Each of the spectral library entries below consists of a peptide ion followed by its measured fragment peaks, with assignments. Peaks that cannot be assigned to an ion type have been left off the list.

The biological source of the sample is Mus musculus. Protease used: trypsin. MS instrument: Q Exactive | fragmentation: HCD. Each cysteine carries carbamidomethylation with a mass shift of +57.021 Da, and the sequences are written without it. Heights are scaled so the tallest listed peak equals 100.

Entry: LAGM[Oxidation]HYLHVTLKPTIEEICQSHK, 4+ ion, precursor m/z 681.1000
#1 215.138 12 <int TL>
#2 266.160 13 <y2-H2O>
#3 371.204 15 <y3>
#4 441.235 15 <int PTIE>
#5 470.228 50 <b8^2>
#6 499.255 15 <y4>
#7 561.280 19 <b10-H2O^2>
#8 570.278 26 <b10^2>
#9 659.290 100 <y5>
#10 671.329 65 <y11^2>
#11 735.373 20 <y12^2>
#12 772.376 53 <y6>
#13 870.102 15 <y22^3>
#14 901.423 40 <y7>
#15 975.512 18 <b17^2>
#16 1030.456 65 <y8>
#17 1341.646 78 <y11>
How sure: 0.99

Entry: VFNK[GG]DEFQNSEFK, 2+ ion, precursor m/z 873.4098
#1 120.081 81 <imm F>
#2 129.102 21 <y1-H2O>
#3 130.086 22 <y1-NH3>
#4 147.113 29 <y1>
#5 202.083 4 <int NS>
#6 219.149 66 <a2>
#7 247.144 36 <b2>
#8 262.118 15 <int FN>
#9 276.170 7 <y2-H2O>
#10 294.181 55 <y2>
#11 357.187 28 <int NK[GG]>
#12 361.186 5 <b3>
#13 405.214 13 <y3-H2O>
#14 423.222 7 <y3>
#15 472.216 6 <int NK[GG]D>
#16 504.258 4 <int FNK[GG]>
#17 510.257 31 <y4>
#18 603.322 14 <b4>
#19 607.266 5 <y5-NH3>
#20 624.303 34 <y5>
#21 684.807 6 <y10-NH3^2>
#22 693.322 27 <y10^2>
#23 693.821 28 <y10^2 13C>
#24 735.329 18 <y6-NH3>
#25 741.826 5 <y11-NH3^2>
#26 750.340 24 <y11^2>
#27 750.844 27 <y11^2 13C>
#28 752.352 29 <y6>
#29 823.871 7 <y12^2>
#30 864.904 12 <parent-NH3^2>
#31 899.426 50 <y7>
#32 994.454 6 <b7>
#33 1010.452 6 <y8-H2O>
#34 1028.464 41 <y8>
#35 1143.497 100 <y9>
#36 1385.620 20 <y10>
#37 1386.635 21 <y10 13C>
#38 1482.646 7 <y11-NH3>
#39 1499.682 22 <y11>
How sure: 0.99

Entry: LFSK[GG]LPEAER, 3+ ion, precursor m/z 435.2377
#1 120.081 48 <imm F>
#2 158.093 2 <y1-NH3>
#3 173.091 2 <int EA-CO>
#4 175.119 15 <y1>
#5 199.107 3 <int PE-CO>
#6 201.086 1 <int EA>
#7 227.103 4 <int PE>
#8 233.165 41 <a2>
#9 261.159 14 <b2>
#10 292.145 3 <y5-H2O^2>
#11 301.150 33 <y5^2>
#12 304.161 2 <y2>
#13 328.234 3 <int K[GG]L-CO>
#14 330.177 8 <b3-H2O>
#15 348.191 1 <b3>
#16 356.228 5 <int K[GG]L>
#17 375.198 22 <y3>
#18 425.251 3 <int SK[GG]L-H2O>
#19 443.263 12 <int SK[GG]L>
#20 459.233 4 <int FSK[GG]-H2O>
#21 477.242 3 <int FSK[GG]>
#22 486.227 6 <y4-H2O>
#23 504.241 20 <y4>
#24 522.282 3 <y8^2>
#25 562.332 4 <a4>
#26 572.319 4 <b4-H2O>
#27 583.283 2 <y5-H2O>
#28 584.263 2 <y5-NH3>
#29 590.332 6 <b4>
#30 601.293 100 <y5>
#31 714.378 21 <y6>
How sure: 0.99